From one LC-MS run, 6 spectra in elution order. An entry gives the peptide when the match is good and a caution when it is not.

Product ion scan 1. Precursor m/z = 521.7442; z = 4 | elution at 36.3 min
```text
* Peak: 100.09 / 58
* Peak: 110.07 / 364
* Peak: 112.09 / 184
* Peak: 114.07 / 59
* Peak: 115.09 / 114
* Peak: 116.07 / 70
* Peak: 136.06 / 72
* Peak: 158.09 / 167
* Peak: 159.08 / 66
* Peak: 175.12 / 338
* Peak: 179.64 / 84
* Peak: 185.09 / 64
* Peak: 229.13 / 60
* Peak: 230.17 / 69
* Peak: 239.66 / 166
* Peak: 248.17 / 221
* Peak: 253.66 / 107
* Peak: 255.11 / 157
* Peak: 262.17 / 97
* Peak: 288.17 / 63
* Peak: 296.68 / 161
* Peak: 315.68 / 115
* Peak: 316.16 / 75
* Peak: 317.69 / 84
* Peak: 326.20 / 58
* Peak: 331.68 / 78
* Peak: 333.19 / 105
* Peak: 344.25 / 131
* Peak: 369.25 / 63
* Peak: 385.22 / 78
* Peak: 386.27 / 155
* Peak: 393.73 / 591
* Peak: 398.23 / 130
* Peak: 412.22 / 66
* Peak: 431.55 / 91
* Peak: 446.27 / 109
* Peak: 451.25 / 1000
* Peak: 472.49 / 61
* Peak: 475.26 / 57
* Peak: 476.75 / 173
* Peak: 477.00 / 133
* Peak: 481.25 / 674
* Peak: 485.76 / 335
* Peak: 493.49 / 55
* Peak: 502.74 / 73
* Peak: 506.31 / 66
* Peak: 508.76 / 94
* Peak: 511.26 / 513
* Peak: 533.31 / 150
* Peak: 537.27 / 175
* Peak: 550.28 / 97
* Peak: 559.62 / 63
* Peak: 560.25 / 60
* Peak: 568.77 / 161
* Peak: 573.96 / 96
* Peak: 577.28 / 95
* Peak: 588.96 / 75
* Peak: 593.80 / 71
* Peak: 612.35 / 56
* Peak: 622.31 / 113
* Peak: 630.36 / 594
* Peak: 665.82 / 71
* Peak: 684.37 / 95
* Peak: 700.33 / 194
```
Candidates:
1. (tmt)-RHS(ph)SGSM(ox)DDRPSISAR (moderate, 80%)
2. (tmt)-RHSS(ph)GSM(ox)DDRPSISAR (very weak, 10%)
3. (tmt)-RHSSGS(ph)M(ox)DDRPSISAR (very weak, 10%)
Peak identities under the best match: y1 at 175.12, y3 at 333.19, y4 at 446.27, y5 at 533.31, y6 at 630.36, y6^2+ at 315.68, y7^2+ at 393.73, y8^2+ at 451.25, y9^2+ at 508.76, b1 at 386.27, b2^2+ at 262.17, y1-17 at 158.09, y2-17 at 229.13, y3-17 at 316.16, y6-18 at 612.35, y7-17^2+ at 385.22, b2-17 at 506.31, b2-17^2+ at 253.66, b3-98^2+ at 296.68, b6-98^2+ at 412.22, int SA at 159.08, int PS at 185.09, imm(H) at 110.07, imm(R-17) at 112.09, intact tag at 230.17

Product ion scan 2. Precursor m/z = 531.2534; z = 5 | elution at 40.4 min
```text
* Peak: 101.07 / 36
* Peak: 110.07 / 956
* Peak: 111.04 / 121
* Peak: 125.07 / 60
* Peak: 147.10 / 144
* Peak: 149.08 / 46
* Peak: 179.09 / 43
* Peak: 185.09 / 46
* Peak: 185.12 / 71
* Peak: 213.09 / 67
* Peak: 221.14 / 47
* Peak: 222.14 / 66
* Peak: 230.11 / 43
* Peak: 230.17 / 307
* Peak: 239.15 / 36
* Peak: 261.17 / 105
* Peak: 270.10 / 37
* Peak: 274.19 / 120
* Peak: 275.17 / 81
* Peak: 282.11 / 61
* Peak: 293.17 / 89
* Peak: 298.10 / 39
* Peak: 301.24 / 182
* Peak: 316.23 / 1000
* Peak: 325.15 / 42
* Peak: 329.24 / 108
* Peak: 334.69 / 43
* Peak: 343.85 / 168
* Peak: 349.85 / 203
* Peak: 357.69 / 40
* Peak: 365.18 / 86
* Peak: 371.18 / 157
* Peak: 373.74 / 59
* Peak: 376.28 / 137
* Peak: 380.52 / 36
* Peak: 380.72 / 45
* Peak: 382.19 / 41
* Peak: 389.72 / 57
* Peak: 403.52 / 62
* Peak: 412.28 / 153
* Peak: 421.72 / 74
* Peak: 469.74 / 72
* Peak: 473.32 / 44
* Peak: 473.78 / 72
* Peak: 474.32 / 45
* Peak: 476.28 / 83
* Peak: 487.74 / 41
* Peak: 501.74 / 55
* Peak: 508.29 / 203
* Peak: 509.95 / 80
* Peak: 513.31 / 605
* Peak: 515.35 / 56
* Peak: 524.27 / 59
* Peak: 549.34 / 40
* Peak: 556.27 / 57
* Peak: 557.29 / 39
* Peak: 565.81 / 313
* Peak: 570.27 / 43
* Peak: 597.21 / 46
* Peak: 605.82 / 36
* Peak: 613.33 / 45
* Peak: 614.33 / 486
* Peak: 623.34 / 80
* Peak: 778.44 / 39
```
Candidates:
1. (tmt)-VM(ox)HTQC(cam)HSTPDS(ph)AEDVRK(tmt) (strong, 95%)
Peak identities: y1 at 376.28, y3^2+ at 316.23, y4^2+ at 373.74, y6^2+ at 473.78, b1 at 329.24, b2 at 476.28, b3 at 613.33, b4^2+ at 357.69, b5^2+ at 421.72, b6^2+ at 501.74, b7^2+ at 570.27, b7^3+ at 380.52, y2-17 at 515.35, y7-98^2+ at 508.29, y8-98^2+ at 565.81, y9-98^2+ at 614.33, b2-64 at 412.28, b3-64 at 549.34, b5-64 at 778.44, a1 at 301.24, int PD-28 at 185.09, int PD at 213.09, int TQ at 230.11, int C(cam)H-28 at 270.10, int C(cam)H at 298.10, imm(Q) at 101.07, imm(H) at 110.07, intact tag at 230.17

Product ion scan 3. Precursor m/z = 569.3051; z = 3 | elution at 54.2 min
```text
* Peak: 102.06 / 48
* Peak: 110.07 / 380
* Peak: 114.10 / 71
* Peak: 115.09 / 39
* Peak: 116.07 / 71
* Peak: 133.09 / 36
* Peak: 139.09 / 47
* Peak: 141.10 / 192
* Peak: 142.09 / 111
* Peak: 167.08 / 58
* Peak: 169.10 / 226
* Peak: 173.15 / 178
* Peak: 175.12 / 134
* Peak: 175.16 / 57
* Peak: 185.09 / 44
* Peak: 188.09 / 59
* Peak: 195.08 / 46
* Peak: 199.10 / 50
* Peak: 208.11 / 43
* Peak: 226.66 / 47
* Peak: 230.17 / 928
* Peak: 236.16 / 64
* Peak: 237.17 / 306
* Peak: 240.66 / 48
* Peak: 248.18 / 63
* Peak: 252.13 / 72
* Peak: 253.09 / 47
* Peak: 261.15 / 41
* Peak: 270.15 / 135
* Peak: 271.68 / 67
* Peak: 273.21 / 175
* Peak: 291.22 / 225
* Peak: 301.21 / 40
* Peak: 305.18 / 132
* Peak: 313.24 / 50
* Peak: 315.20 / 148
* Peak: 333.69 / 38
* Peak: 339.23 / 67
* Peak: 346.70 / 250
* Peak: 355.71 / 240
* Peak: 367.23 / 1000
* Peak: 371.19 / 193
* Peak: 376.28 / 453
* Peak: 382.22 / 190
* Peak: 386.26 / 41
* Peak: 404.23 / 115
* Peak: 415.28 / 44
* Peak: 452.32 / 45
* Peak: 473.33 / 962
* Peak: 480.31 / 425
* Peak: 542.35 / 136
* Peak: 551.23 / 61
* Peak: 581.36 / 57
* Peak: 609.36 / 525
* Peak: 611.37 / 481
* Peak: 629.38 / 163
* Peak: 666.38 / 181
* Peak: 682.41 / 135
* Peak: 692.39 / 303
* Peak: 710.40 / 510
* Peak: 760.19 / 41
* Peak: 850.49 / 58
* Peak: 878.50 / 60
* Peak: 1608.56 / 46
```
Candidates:
1. (tmt)-HIETPATSS(ph)PK(tmt) (very strong, 98%)
Peak identities: y1 at 376.28, y2 at 473.33, y2^2+ at 237.17, b1 at 367.23, b2 at 480.31, b2^2+ at 240.66, b3 at 609.36, b3^2+ at 305.18, b4 at 710.40, b4^2+ at 355.71, b5^2+ at 404.23, b6 at 878.50, y3-98 at 542.35, y3-98^2+ at 271.68, y4-98 at 629.38, y4-98^2+ at 315.20, b4-18 at 692.39, b4-18^2+ at 346.70, a1 at 339.23, a2 at 452.32, a3 at 581.36, a4 at 682.41, int PA-28 at 141.10, int PA at 169.10, int TPA-18 at 252.13, int TPA at 270.15, int TPAT at 371.19, imm(E) at 102.06, imm(H) at 110.07, intact tag at 230.17

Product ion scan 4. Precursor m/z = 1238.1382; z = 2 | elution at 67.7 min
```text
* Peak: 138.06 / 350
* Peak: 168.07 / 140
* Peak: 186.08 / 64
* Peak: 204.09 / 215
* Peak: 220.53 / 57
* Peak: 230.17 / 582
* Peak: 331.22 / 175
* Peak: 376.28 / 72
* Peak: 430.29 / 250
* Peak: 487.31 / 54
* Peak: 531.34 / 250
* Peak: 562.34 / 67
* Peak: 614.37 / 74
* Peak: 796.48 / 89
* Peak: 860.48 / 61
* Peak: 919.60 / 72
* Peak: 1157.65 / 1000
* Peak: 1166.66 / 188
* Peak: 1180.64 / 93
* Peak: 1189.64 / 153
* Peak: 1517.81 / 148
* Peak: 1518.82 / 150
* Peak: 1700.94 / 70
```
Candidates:
1. (tmt)-TVTM(ox)IS(ph)PEDEQK(tmt)GEK(tmt) (very strong, 98%)
Peak identities: y1 at 376.28, y3 at 562.34, y4 at 919.60, y9 at 1517.81, b1 at 331.22, b2 at 430.29, b3 at 531.34, y2-18 at 487.31, b4-64 at 614.37, b6-98 at 860.48, intact tag at 230.17, y9 iso1 at 1518.82

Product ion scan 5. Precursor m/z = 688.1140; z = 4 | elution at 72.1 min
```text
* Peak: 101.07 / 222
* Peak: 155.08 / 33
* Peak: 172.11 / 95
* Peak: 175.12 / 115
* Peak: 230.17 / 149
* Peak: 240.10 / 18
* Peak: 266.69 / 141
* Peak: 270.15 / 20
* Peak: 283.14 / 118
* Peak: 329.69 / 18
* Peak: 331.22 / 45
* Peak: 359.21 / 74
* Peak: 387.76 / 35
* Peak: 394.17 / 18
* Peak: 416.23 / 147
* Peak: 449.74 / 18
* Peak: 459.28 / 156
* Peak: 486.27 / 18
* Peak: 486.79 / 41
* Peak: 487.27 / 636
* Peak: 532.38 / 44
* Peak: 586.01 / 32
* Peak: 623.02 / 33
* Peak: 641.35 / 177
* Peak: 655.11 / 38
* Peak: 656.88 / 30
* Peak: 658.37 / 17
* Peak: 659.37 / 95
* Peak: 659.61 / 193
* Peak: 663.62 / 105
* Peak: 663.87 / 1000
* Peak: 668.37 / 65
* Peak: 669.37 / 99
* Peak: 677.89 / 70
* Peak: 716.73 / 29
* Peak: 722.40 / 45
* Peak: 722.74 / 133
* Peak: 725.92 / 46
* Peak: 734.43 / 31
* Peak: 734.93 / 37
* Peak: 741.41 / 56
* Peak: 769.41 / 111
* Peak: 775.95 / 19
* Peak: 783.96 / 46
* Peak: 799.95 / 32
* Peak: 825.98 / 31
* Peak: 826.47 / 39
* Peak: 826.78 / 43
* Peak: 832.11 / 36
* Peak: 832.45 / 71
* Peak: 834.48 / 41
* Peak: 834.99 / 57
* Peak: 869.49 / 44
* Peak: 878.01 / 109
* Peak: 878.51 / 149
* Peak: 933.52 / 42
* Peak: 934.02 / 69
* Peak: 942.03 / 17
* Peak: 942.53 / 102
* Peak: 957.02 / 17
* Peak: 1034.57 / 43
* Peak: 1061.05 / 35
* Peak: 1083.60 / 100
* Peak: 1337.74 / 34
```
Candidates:
1. (tmt)-EGAPGQQSTVLPREES(ph)LEK(tmt)R (very strong, 99%)
Peak identities: y1 at 175.12, y2 at 532.38, y2^2+ at 266.69, y4^2+ at 387.76, b1 at 359.21, b2 at 416.23, b3 at 487.27, b5 at 641.35, b6 at 769.41, y6-98^2+ at 486.79, y9-98^2+ at 677.89, y10-98^2+ at 734.43, y11-98^2+ at 783.96, y12-98^2+ at 834.48, y13-98^2+ at 878.01, y14-98^2+ at 942.03, y16-98^2+ at 1034.57, a3 at 459.28, a6 at 741.41, precursor-98^4+ at 663.62, int PGQ at 283.14, imm(Q) at 101.07, intact tag at 230.17, y10-98^2+ iso1 at 734.93, y12-98^2+ iso1 at 834.99, y13-98^2+ iso1 at 878.51

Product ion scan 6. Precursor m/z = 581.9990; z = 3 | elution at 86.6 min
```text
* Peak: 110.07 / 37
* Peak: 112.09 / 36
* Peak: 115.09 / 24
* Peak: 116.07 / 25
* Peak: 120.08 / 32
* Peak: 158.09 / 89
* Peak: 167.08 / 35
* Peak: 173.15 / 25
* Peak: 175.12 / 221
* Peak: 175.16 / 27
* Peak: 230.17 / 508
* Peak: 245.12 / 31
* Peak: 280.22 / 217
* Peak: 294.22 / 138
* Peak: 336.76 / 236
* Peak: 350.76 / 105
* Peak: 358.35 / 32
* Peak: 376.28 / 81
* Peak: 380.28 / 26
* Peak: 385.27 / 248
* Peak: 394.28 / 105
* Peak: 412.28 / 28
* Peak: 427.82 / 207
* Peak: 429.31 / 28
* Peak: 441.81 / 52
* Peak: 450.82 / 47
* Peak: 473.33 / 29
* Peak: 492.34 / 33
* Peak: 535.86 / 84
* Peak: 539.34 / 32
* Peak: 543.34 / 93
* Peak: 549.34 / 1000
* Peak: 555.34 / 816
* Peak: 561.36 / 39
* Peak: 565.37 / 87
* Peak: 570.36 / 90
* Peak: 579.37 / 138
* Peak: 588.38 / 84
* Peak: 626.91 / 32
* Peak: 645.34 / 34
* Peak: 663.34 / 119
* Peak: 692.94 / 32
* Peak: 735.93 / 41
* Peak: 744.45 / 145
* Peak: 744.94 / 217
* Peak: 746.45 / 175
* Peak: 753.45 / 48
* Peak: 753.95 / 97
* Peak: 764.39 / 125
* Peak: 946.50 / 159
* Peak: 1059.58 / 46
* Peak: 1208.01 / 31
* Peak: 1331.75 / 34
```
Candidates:
1. (tmt)-K(tmt)LS(ph)LTSSLNSR (strong, 95%)
Peak identities: y1 at 175.12, y6 at 663.34, y7 at 764.39, b1^2+ at 294.22, b2^2+ at 350.76, y1-17 at 158.09, y2-17 at 245.12, y6-18 at 645.34, y9-98 at 946.50, y10-98 at 1059.58, b3-98^2+ at 385.27, b4-98^2+ at 441.81, b5-98^2+ at 492.34, b6-98^2+ at 535.86, b7-98^2+ at 579.37, b9-98^2+ at 692.94, precursor-98^3+ at 549.34, imm(R-17) at 112.09, intact tag at 230.17

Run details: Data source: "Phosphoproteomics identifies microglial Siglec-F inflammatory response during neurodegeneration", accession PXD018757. Species: Mus musculus. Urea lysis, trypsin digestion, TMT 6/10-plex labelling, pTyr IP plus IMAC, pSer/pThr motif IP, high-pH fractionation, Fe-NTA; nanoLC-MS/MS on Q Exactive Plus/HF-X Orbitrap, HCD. Experimental condition: method: TMT labelled, phosphopeptide enrichment, LC-MS/MS. The proteins had been digested by trypsin. Peptides were fragmented with HCD.